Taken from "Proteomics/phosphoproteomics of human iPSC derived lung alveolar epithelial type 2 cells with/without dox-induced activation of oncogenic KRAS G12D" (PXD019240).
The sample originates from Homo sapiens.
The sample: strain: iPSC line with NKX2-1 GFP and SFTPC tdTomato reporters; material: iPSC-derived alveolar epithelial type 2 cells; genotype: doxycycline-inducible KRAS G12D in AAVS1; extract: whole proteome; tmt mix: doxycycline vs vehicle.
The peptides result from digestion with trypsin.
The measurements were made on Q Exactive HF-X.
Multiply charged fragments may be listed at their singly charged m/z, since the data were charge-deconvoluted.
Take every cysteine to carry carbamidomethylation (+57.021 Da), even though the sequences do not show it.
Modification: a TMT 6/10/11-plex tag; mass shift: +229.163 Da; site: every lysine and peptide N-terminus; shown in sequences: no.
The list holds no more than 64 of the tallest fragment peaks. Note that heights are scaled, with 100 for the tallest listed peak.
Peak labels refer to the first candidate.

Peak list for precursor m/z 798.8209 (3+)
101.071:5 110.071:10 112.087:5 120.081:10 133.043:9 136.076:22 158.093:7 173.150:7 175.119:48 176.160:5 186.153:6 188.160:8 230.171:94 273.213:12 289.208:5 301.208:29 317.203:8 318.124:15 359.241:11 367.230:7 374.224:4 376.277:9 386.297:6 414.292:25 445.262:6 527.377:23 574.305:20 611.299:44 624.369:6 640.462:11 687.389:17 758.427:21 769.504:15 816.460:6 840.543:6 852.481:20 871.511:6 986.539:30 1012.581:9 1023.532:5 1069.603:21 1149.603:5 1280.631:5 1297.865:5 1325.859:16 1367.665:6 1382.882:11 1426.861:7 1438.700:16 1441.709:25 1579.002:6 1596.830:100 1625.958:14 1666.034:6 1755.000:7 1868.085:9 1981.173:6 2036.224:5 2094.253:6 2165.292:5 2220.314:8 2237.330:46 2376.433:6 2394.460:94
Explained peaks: 2394.460 (prec+), 230.171 (whole tag), 175.119 (y1+), 301.208 (b1+), 414.292 (b2+), 527.377 (b3+), 1069.603 (y10+), 1325.859 (b8+), 769.504 (b5+), 1625.958 (y13+), 273.213 (a1+), 640.462 (b4+), 359.241 (y3+), 1382.882 (b9+), 1868.085 (y15+), 1012.581 (y9+), 158.093 (y1-NH3+), 1426.861 (y11+), 1755.000 (y14+), 1666.034 (b12+), 1981.173 (y16+), 2094.253 (y17+), 1579.002 (b11+), 816.460 (y7+), 840.543 (b6+), 386.297 (a2+), 112.087 (immonium R-NH3), 1297.865 (a8+), 2036.224 (b15+), 101.071 (immonium Q)
Leading candidate: ALLLEAQKGPVSLQEAIR
Confidence in the match: secure, 99%
Mods: only the fixed ones
Molecular formula: C102[13C]8H190N26[15N]2O30
Calculated monoisotopic mass: 2393.4412 Da
Precursor error: -0.1 ppm
Share of listed intensity explained: 50%
Organism: Homo sapiens